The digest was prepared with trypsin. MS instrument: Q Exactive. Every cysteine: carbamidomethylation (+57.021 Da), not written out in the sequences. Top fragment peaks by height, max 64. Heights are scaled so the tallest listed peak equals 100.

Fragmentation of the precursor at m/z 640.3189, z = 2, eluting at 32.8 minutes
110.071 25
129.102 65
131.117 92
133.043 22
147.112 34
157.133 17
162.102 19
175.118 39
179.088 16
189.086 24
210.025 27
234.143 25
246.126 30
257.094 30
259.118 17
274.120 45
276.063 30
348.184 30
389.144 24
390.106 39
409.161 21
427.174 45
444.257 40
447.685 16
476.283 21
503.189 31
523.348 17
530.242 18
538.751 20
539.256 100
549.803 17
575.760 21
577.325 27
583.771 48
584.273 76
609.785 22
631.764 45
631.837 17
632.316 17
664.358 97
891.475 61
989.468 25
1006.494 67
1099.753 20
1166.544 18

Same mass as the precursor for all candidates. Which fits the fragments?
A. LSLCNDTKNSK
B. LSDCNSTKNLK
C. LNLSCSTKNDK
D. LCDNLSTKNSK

Answer: D, LCDNLSTKNSK.

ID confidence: 99%
Fragment annotation:
- 664.358: y6
- 1006.494: y9
- 129.102: y1-H2O
- 891.475: y8
- 583.771: y10(2+)
- 274.120: b2
- 390.106: int(CDN)
- 147.112: y1
- 503.189: b4
- 348.184: y3
- 246.126: a2
- 577.325: y5
- 989.468: y9-NH3
- 234.143: y2
- 389.144: b3
- 133.043: imm. C(cam)
- 476.283: y4
- 1166.544: y10